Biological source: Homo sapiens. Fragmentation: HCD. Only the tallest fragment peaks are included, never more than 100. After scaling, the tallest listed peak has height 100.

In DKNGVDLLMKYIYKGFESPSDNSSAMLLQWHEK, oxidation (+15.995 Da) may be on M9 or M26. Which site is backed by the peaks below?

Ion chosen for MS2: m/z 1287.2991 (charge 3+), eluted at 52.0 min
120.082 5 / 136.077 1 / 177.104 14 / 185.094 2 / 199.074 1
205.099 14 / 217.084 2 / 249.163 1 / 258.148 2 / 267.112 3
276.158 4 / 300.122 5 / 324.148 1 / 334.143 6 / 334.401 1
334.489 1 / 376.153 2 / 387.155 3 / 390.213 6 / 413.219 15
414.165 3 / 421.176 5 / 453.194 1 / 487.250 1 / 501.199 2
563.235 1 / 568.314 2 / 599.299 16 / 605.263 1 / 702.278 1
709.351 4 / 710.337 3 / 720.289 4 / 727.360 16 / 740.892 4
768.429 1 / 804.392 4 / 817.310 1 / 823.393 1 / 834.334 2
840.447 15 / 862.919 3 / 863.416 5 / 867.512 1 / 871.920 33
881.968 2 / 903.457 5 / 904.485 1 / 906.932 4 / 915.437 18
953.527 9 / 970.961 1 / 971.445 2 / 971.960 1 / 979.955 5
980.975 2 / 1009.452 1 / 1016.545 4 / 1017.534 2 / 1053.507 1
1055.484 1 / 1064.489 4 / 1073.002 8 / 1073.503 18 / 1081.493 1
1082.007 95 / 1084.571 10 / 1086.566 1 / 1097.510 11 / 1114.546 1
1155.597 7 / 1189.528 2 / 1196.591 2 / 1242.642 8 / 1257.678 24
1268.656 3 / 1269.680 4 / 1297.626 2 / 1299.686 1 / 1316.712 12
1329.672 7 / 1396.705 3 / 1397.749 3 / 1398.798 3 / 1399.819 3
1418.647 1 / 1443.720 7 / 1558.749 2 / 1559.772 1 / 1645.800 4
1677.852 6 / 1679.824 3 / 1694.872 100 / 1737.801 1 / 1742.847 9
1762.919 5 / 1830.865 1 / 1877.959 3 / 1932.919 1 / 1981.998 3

The modification lies on M9, hence DKNGVDLLM[Oxidation]KYIYKGFESPSDNSSAMLLQWHEK. With the modification on M9 there is a fit to y15^2+ at 871.920, y16^2+ at 915.437 and y19^2+ at 1082.007; with it on M26 there is not.

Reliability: probable
Marked peaks: {"120.082": "imm F", "136.077": "imm Y", "177.104": "int GF-CO", "185.094": "int SP", "199.074": "int ES-H2O", "205.099": "int GF", "217.084": "int ES", "258.148": "y2-H2O", "267.112": "int HE", "276.158": "y2", "300.122": "int PSD", "324.148": "int WH", "334.143": "int GFE", "387.155": "int SPSD", "413.219": "y3", "414.165": "int PSDN", "421.176": "int GFES", "453.194": "int WHE", "501.199": "int PSDNS", "599.299": "y4", "709.351": "y5-H2O", "710.337": "y5-NH3", "727.360": "y5", "823.393": "y14^2+", "840.447": "y6", "862.919": "y15-H2O^2+", "863.416": "y15-H2O^2+ 13C", "871.920": "y15^2+", "906.932": "y16-NH3^2+", "915.437": "y16^2+", "953.527": "y7", "970.961": "y17-H2O^2+", "971.445": "y17-NH3^2+", "979.955": "y17^2+", "1073.002": "y19-H2O^2+", "1073.503": "y19-H2O^2+ 13C", "1082.007": "y19^2+", "1084.571": "y8", "1242.642": "y10", "1329.672": "y11", "1443.720": "y12", "1558.749": "y13", "1559.772": "y26^2+", "1742.847": "y15"}